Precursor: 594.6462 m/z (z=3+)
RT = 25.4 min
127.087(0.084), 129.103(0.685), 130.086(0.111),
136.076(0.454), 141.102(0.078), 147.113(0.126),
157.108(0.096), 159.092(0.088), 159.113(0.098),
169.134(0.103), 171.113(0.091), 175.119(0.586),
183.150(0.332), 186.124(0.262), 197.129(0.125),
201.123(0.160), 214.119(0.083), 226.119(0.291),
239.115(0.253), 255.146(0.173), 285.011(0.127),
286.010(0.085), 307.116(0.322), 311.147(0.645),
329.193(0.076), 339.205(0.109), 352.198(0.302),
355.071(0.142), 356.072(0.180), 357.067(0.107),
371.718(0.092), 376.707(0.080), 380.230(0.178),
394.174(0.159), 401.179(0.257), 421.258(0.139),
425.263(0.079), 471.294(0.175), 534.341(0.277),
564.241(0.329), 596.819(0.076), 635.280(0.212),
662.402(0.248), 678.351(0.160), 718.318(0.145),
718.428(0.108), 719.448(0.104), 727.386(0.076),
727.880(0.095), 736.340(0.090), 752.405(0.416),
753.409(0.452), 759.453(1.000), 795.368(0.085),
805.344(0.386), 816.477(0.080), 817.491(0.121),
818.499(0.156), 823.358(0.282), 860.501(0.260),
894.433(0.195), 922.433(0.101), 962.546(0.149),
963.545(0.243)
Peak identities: y1 +R at 175.119 | y3 +FV at 421.258 | y4 +L at 534.341 | y5 +Q at 662.402 | y6 +P at 759.453 | y6 2+ at 380.230 | y7 +T at 860.501 | b3 +RED at 401.179 | b4 +Y at 564.241 | b5 +A at 635.280 | b7 +TS at 823.358 | b8 +V at 922.433 | y1-H2O at 157.108 | y6-NH3 2+ at 371.718 | b6-H2O at 718.318 | b7-H2O at 805.344 | a7 at 795.368 | a8 at 894.433 | internal PQL at 339.205 | immonium Y at 136.076
Candidates:
  REDYATSVTPQLFVR (prob. 99%)
Calculated mass: 1780.9108 Da
Error: +3.3 ppm
Matched intensity: 41%
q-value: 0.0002
Protein: Porin (NITMOv2_3414, A0A0K2GFS7)
Position in protein: 119-133
Observed mass: 1780.917 Da
Residues whose order the peaks leave open: R1-D3, T6-S7, F13-V14
Another precursor seems to contribute: THLPVIGVPIPTEHLR, 3+, precursor 593.68. Ions: b2 at 239.115 | b3 at 352.198 | y3 at 425.263 | b7 at 718.428 | y6 at 752.405 | b8 at 817.491 | y8 at 962.546

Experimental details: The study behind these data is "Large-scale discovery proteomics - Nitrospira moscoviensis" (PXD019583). The sample was taken from Nitrospira moscoviensis. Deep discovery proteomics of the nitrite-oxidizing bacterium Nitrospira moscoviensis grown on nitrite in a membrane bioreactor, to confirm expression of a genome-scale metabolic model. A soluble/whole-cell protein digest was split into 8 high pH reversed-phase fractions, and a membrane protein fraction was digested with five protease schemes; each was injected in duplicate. Experimental condition: strain: M-1; genome: NZ_CP011801.1; material: cells; medium: NOB mineral salts medium with nitrite; setting: membrane bioreactor, steady state; extract: membrane protein fraction (DDM solubilised). Digest: trypsin. The mass spectrometer was Q Exactive.